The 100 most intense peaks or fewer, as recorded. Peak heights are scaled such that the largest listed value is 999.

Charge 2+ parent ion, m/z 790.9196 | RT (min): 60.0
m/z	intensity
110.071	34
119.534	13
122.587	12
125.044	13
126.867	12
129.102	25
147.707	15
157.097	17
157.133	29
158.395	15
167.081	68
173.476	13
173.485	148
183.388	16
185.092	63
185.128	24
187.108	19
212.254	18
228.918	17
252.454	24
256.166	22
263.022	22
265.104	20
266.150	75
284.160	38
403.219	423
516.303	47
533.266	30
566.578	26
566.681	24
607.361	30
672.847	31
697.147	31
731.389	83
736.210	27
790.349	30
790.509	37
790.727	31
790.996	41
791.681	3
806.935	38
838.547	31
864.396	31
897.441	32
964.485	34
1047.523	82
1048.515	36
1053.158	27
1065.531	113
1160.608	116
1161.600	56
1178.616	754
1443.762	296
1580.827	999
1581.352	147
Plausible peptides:
- ALAELHSQNTLPSVT	good, 90%
Formula: C68H113N19O24
Calculated mass: 1579.8206 Da
Bonds covered: 6 of 14
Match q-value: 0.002
Protein: Transcription factor Jun (JUN, P05412)
Protein's organism: Homo sapiens
Order not fixed by the main ion series: A1-L2, E4-Q8, P12-T15
Fragment assignments: 403.22 -> y4 | 516.30 -> y5 | 731.39 -> y7 | 185.13 -> b2 | 256.17 -> b3 | 964.49 -> b9 | 1065.53 -> b10 | 533.27 -> b10++ | 1178.62 -> b11 | 1047.52 -> b10-H2O | 1160.61 -> b11-H2O | 672.85 -> b13-H2O++ | 1443.76 -> b14-H2O | 157.13 -> a2 | 1580.83 -> precursor | 157.10 -> internal-PS-CO | 167.08 -> internal-PS-H2O | 185.09 -> internal-PS | 187.11 -> internal-SV | 266.15 -> internal-PSV-H2O | 284.16 -> internal-PSV | 110.07 -> immonium H

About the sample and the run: Organism of origin: Homo sapiens. Conditions of this sample: run type: fraction series; strain: SK-N-MC expressing HLA-A*02:01; material: cells; health: Ewing sarcoma; treatment: untreated; extract: HLA class I peptides (bb7.2 immunoprecipitation); fraction: 8. Prep note: protease digestion skipped. Note that the instrument was Orbitrap Fusion.